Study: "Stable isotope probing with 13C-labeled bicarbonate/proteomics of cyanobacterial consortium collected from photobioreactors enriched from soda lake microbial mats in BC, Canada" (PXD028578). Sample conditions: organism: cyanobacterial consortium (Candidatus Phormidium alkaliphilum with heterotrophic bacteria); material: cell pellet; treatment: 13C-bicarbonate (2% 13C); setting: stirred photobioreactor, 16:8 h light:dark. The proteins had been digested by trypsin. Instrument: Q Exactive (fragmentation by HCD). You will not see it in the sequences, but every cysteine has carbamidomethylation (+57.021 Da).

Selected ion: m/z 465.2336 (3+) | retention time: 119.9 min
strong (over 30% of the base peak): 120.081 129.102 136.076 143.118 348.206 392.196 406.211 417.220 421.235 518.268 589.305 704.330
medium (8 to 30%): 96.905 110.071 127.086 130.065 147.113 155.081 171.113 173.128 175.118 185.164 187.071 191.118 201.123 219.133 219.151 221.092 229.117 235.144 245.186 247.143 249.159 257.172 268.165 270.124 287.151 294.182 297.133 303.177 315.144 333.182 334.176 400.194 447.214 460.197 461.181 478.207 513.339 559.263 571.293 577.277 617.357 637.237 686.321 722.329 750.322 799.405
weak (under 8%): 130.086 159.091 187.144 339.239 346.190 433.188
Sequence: QWYVIDATNQR - secure, 99%
Mods: none
Bond coverage: 9 of 10
Measured neutral mass: 1392.679 Da
Fragment assignments:
Imm-Y 136.076
Imm-W 159.091
y1 175.118
a2 287.151
b2-18 297.133
y2 303.177
b2 315.144
y3-17 400.194
y3 417.220
b3-18 460.197
b3-17 461.181
b3 478.207
y4 518.268
b4-18 559.263
y5-18 571.293
b4 577.277
y5 589.305
y6-18 686.321
y6 704.330
y7-18 799.405